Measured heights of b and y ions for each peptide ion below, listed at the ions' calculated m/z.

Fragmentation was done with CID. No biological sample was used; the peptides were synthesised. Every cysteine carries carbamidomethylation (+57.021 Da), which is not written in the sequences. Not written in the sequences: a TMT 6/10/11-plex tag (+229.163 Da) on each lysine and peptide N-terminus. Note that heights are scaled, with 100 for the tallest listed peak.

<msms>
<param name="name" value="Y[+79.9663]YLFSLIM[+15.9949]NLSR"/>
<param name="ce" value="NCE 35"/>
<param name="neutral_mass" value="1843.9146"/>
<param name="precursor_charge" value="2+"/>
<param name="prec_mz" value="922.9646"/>
<mz_values>262.151 375.235 431.744 473.200 475.260 489.278 636.313 686.868 749.397 862.482 896.416 949.514 983.448 1096.582 1209.666 1356.651 1372.729 1470.694 1583.778 1670.810</mz_values>
<intensity_values>2.0 12.0 2.0 34.0 2.0 32.0 50.0 10.0 75.0 28.0 100.0 51.0 16.0 54.0 88.0 16.0 22.0 29.0 10.0 9.0</intensity_values>
<label>"y2+" "y3+" "y7++" "b1+" "y8++" "y4+" "y5+" "y11++" "y6+" "y7+" "b4+" "y8+" "b5+" "y9+" "y10+" "b8+" "y11+" "b9+" "b10+" "b11+"</label>
</msms>

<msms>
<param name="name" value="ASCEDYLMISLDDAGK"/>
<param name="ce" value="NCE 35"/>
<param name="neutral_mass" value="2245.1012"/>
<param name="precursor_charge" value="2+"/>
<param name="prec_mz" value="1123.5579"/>
<mz_values>376.276 388.239 433.297 504.334 548.270 589.818 619.361 646.360 677.313 734.388 785.405 792.340 847.472 849.927 929.942 934.504 955.403 973.458 1047.588 1068.487 1178.629 1199.527 1291.713 1312.611 1399.644 1454.776 1512.728 1569.803 1627.755 1742.781 1813.819 1870.840</mz_values>
<intensity_values>18.2 5.5 5.5 65.5 5.5 3.6 52.7 3.6 10.9 9.1 3.6 100.0 7.3 1.8 5.5 69.1 70.9 14.6 49.1 67.3 47.3 69.1 21.8 52.7 21.8 61.8 3.6 16.4 29.1 34.5 5.5 5.5</intensity_values>
<label>"y1+" "b2+" "y2+" "y3+" "b3+" "y9++" "y4+" "y10++" "b4+" "y5+" "y12++" "b5+" "y6+" "y13++" "y14++" "y7+" "b6+" "y15++" "y8+" "b7+" "y9+" "b8+" "y10+" "b9+" "b10+" "y11+" "b11+" "y12+" "b12+" "b13+" "b14+" "b15+"</label>
</msms>

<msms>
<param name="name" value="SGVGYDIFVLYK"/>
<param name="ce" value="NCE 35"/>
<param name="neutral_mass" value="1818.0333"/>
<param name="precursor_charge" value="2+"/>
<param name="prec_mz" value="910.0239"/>
<mz_values>317.202 374.224 376.276 473.292 530.314 539.339 652.423 693.377 751.492 808.404 898.560 921.488 1011.644 1068.556 1126.671 1167.625 1280.709 1289.734 1346.756 1443.772 1445.824 1502.846</mz_values>
<intensity_values>6.0 10.0 21.0 15.0 11.0 34.0 38.0 11.0 20.0 100.0 17.0 19.0 59.0 29.0 15.0 31.0 24.0 6.0 21.0 9.0 3.0 6.0</intensity_values>
<label>"b1+" "b2+" "y1+" "b3+" "b4+" "y2+" "y3+" "b5+" "y4+" "b6+" "y5+" "b7+" "y6+" "b8+" "y7+" "b9+" "b10+" "y8+" "y9+" "b11+" "y10+" "y11+"</label>
</msms>

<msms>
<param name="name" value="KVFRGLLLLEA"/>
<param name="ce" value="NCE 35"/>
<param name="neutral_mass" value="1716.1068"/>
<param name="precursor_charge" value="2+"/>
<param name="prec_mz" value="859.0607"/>
<mz_values>516.316 523.847 558.350 580.389 587.428 636.931 671.434 686.497 693.474 728.455 750.016 814.537 833.565 884.556 989.666 1031.625 1130.693 1159.772 1272.856 1385.940 1499.024</mz_values>
<intensity_values>1.0 2.0 7.0 6.0 8.0 22.0 3.0 4.0 37.0 3.0 32.0 100.0 2.0 2.0 2.0 4.0 5.0 2.0 3.0 4.0 1.0</intensity_values>
<label>"y9++" "b5++" "y5+" "b6++" "b1+" "b7++" "y6+" "b2+" "b8++" "y7+" "b9++" "b10++" "b3+" "y8+" "b4+" "y9+" "y10+" "b6+" "b7+" "b8+" "b9+"</label>
</msms>

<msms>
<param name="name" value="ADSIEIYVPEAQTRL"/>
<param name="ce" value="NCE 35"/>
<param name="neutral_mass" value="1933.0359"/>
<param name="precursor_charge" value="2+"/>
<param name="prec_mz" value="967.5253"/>
<mz_values>301.207 389.251 416.234 457.259 503.266 517.309 588.346 616.350 716.396 717.389 745.393 759.912 814.442 817.425 858.477 901.978 913.510 1021.540 1076.573 1120.609 1189.658 1318.700 1346.704 1417.741 1431.784 1518.816 1633.843</mz_values>
<intensity_values>6.0 1.0 53.0 2.0 25.0 2.0 50.0 24.0 2.0 11.0 81.0 1.0 100.0 1.0 58.0 29.0 32.0 72.0 54.0 76.0 35.0 28.0 10.0 1.0 7.0 30.0 7.0</intensity_values>
<label>"b1+" "y3+" "b2+" "y8++" "b3+" "y4+" "y5+" "b4+" "y12++" "y6+" "b5+" "y13++" "y7+" "y14++" "b6+" "b14++" "y8+" "b7+" "y9+" "b8+" "y10+" "y11+" "b10+" "b11+" "y12+" "y13+" "y14+"</label>
</msms>

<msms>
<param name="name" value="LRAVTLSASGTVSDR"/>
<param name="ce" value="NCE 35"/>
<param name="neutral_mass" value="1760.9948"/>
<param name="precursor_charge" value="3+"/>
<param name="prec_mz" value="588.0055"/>
<mz_values>175.119 250.181 285.700 290.146 317.661 335.234 343.254 361.177 377.178 385.758 396.696 440.212 442.300 476.246 485.816 496.754 499.355 521.335 564.851 570.393 577.294 593.361 596.812 632.331 634.315 643.885 669.461 693.419 710.381 721.348 736.935 770.509 792.385 794.449 879.417 883.593 970.625 992.501 1041.662 1093.548 1128.694 1185.715</mz_values>
<intensity_values>10.3 3.4 3.4 2.3 1.1 1.1 4.6 2.3 14.9 6.9 2.3 3.4 14.9 17.2 37.9 3.4 6.9 31.0 40.2 33.3 13.8 8.0 3.4 5.7 26.4 27.6 5.7 18.4 9.2 35.6 11.5 6.9 16.1 100.0 17.2 5.7 4.6 3.4 3.4 2.3 1.1 1.1</intensity_values>
<label>"y1+" "b2++" "b3++" "y2+" "y6++" "b4++" "b1+" "y7++" "y3+" "b5++" "y8++" "y9++" "b6++" "y4+" "b7++" "y10++" "b2+" "b8++" "b9++" "b3+" "y5+" "b10++" "y12++" "y13++" "y6+" "b11++" "b4+" "b12++" "y14++" "y7+" "b13++" "b5+" "y8+" "b14++" "y9+" "b6+" "b7+" "y10+" "b8+" "y11+" "b9+" "b10+"</label>
</msms>

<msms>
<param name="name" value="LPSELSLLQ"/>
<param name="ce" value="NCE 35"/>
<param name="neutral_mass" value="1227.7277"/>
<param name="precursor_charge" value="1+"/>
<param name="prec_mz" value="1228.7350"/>
<mz_values>527.339 656.382 769.466 856.498 886.488 969.582 1082.666</mz_values>
<intensity_values>2.0 14.0 15.0 25.0 14.0 58.0 100.0</intensity_values>
<label>"b3+" "b4+" "b5+" "b6+" "y8+" "b7+" "b8+"</label>
</msms>

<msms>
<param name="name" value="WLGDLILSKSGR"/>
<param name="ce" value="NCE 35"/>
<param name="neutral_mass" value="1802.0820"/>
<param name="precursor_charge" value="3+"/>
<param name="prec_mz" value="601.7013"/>
<mz_values>382.235 416.250 438.777 495.319 529.334 551.861 586.355 637.885 694.427 701.382 742.966 763.462 786.482 814.466 876.546 927.550</mz_values>
<intensity_values>2.0 5.0 5.0 2.0 4.0 100.0 3.0 7.0 15.0 40.0 4.0 3.0 3.0 18.0 3.0 5.0</intensity_values>
<label>"y5++" "b1+" "y6++" "y7++" "b2+" "y8++" "b3+" "y10++" "y11++" "b4+" "b9++" "y5+" "b10++" "b5+" "y6+" "b6+"</label>
</msms>

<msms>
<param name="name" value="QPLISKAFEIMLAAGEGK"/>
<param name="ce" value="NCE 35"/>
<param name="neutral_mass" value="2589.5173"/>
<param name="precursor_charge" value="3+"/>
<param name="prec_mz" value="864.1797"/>
<mz_values>358.229 376.276 433.297 455.282 503.284 562.340 563.373 568.366 598.892 619.361 624.347 672.426 681.450 690.398 697.881 733.400 736.948 761.435 768.482 793.490 874.520 912.029 915.552 951.070 955.545 986.589 1005.560 1012.087 1015.100 1068.629 1079.621 1108.132 1117.155 1118.644 1125.740 1247.687 1394.755 1465.792 1472.888</mz_values>
<intensity_values>25.0 9.0 25.0 2.0 1.0 11.0 10.0 6.0 11.0 53.0 2.0 19.0 9.0 44.0 1.0 9.0 56.0 40.0 5.0 98.0 16.0 3.0 84.0 93.0 13.0 62.0 21.0 2.0 22.0 2.0 35.0 11.0 100.0 38.0 1.0 6.0 3.0 2.0 3.0</intensity_values>
<label>"b1+" "y1+" "y2+" "b2+" "y8++" "y3+" "b6++" "b3+" "b7++" "y4+" "y10++" "b8++" "b4+" "y5+" "y11++" "y12++" "b9++" "y6+" "b5+" "b10++" "y7+" "y13++" "b12++" "b13++" "y14++" "b14++" "y8+" "y15++" "b15++" "y16++" "b16++" "b17++" "y17++" "y9+" "b6+" "y10+" "y11+" "y12+" "b9+"</label>
</msms>

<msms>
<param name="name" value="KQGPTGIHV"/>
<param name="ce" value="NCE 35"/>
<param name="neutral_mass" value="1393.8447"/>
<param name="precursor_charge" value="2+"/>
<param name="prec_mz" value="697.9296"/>
<mz_values>255.145 425.251 485.808 514.319 570.861 587.428 623.351 639.390 680.373 715.487 772.508 808.431 970.609 1027.630 1140.714</mz_values>
<intensity_values>11.0 3.0 3.0 24.0 56.0 9.0 4.0 100.0 20.0 6.0 6.0 1.0 5.0 5.0 34.0</intensity_values>
<label>"y2+" "y4+" "b5++" "b6++" "b7++" "b1+" "y6+" "b8++" "y7+" "b2+" "b3+" "y8+" "b5+" "b6+" "b7+"</label>
</msms>

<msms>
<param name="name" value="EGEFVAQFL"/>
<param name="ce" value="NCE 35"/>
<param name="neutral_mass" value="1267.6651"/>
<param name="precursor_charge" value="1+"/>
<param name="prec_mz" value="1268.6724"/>
<mz_values>359.213 416.234 545.277 692.345 791.414 862.451 990.509 1137.578</mz_values>
<intensity_values>1.0 3.0 30.0 47.0 65.0 53.0 100.0 65.0</intensity_values>
<label>"b1+" "b2+" "b3+" "b4+" "b5+" "b6+" "b7+" "b8+"</label>
</msms>

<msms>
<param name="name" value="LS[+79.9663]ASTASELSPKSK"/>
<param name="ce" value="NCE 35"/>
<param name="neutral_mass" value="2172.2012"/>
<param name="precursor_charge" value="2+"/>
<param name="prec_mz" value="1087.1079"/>
<mz_values>343.254 376.276 463.308 753.451 832.485 899.474 915.984 917.618 1004.650 1056.481 1117.734 1169.565 1246.777 1333.809 1404.846 1505.894 1592.926 1663.963</mz_values>
<intensity_values>1.0 3.0 1.0 1.0 1.0 100.0 2.0 20.0 11.0 2.0 5.0 3.0 2.0 6.0 3.0 2.0 3.0 3.0</intensity_values>
<label>"b1+" "y1+" "y2+" "y10++" "y12++" "b13++" "y13++" "y4+" "y5+" "b8+" "y6+" "b9+" "y7+" "y8+" "y9+" "y10+" "y11+" "y12+"</label>
</msms>

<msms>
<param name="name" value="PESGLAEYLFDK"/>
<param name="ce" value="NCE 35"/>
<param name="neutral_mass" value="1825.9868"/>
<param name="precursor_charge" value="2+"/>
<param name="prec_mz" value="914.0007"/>
<mz_values>376.276 456.266 491.303 543.298 600.319 638.371 686.372 713.403 750.893 751.455 784.440 913.483 1043.561 1076.546 1114.598 1189.630 1227.682 1284.704 1336.699 1371.736 1451.726 1500.778</mz_values>
<intensity_values>86.0 28.0 16.0 14.0 27.0 29.0 5.0 43.0 2.0 23.0 44.0 2.0 24.0 34.0 34.0 32.0 9.0 18.0 15.0 29.0 100.0 3.0</intensity_values>
<label>"y1+" "b2+" "y2+" "b3+" "b4+" "y3+" "y10++" "b5+" "y11++" "y4+" "b6+" "b7+" "y6+" "b8+" "y7+" "b9+" "y8+" "y9+" "b10+" "y10+" "b11+" "y11+"</label>
</msms>